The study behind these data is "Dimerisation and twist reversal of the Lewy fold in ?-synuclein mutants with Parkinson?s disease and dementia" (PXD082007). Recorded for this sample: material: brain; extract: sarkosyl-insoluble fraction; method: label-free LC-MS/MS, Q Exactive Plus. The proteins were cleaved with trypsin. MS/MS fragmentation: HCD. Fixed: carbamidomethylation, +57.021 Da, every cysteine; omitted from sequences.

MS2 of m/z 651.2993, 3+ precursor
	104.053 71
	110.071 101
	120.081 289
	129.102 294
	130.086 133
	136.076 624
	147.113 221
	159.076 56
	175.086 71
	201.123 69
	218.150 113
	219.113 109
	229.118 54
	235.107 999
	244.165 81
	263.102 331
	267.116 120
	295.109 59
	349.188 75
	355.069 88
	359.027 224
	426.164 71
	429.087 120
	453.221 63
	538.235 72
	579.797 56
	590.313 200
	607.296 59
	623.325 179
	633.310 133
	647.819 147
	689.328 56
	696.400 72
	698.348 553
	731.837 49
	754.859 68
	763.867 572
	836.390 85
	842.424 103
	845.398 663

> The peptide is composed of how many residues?
The peptide is 17 residues long.

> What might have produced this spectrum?
DFYMTDSISRASQTMAK
Confidence: almost certain, 99%
Next best: nothing close

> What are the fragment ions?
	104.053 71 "Imm-M"
	110.071 101 "?"
	120.081 289 "Imm-F"
	129.102 294 "y1-H2O+"
	130.086 133 "y1-NH3+"
	136.076 624 "Imm-Y"
	147.113 221 "y1+"
	159.076 56 "internal AS"
	175.086 71 "?"
	201.123 69 "y2-NH3+"
	218.150 113 "y2+"
	219.113 109 "?"
	229.118 54 "?"
	235.107 999 "a2+"
	244.165 81 "?"
	263.102 331 "b2+"
	267.116 120 "internal YM-CO"
	295.109 59 "internal YM"
	349.188 75 "y3+"
	355.069 88 "?"
	359.027 224 "?"
	426.164 71 "b3+"
	429.087 120 "?"
	453.221 63 "?"
	538.235 72 "?"
	579.797 56 "?"
	590.313 200 "y11++"
	607.296 59 "?"
	623.325 179 "?"
	633.310 133 "?"
	647.819 147 "y12++"
	689.328 56 "?"
	696.400 72 "?"
	698.348 553 "y13++"
	731.837 49 "?"
	754.859 68 "y14-H2O++"
	763.867 572 "y14++"
	836.390 85 "y15-H2O++"
	842.424 103 "?"
	845.398 663 "y15++"

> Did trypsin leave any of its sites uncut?
After R10; 1 in total.

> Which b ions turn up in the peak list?
b2 and b3.

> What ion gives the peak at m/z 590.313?
The annotation at m/z 590.313 is y11++, which stands for the last 11 residues (SISRASQTMAK), charge 2+.

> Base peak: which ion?
What appears at m/z 235.107 is a2+, namely the first 2 residues (DF), charge 1+, minus CO.